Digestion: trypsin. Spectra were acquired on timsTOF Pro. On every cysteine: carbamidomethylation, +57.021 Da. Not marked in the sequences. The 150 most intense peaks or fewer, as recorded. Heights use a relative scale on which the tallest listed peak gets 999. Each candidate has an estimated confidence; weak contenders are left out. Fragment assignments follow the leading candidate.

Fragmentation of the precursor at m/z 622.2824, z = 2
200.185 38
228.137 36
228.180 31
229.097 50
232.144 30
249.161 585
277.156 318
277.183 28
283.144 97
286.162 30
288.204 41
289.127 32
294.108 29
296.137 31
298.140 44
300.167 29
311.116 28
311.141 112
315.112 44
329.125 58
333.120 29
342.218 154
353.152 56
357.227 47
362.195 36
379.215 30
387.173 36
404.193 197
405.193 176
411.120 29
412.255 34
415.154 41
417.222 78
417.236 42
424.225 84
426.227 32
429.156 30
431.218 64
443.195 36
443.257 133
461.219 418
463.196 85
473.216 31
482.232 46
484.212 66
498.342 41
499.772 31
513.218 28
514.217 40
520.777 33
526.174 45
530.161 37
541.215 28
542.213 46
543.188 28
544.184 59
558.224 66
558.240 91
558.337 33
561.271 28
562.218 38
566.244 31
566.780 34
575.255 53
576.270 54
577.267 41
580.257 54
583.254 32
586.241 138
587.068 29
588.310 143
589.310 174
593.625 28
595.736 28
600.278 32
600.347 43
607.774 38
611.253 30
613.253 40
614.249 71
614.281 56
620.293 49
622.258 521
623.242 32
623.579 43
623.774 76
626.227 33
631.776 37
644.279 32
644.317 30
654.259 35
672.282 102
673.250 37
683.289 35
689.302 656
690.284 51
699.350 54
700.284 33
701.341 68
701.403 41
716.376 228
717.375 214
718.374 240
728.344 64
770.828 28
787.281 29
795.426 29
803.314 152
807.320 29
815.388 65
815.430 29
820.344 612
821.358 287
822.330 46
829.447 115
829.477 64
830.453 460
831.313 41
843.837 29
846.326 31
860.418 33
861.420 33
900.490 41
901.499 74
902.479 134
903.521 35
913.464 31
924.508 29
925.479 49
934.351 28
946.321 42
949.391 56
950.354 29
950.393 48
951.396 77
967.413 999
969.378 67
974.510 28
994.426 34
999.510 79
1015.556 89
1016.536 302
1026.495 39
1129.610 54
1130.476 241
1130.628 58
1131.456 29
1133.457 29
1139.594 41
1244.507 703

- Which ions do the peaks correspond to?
  404.19: y3; 461.22: y4; 575.26: y5; 689.30: y6; 820.34: y7; 967.41: y8; 484.21: y8++; 1130.48: y9; 277.16: b2; 424.23: b3; 387.17: y3-NH3; 558.24: y5-NH3; 672.28: y6-NH3; 803.31: y7-NH3; 249.16: a2; 283.14: int. YF-CO; 311.14: int. YF; 315.11: int. GPC; 429.16: int. NGPC

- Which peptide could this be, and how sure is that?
  LYFMNNGPCK - firm, 99%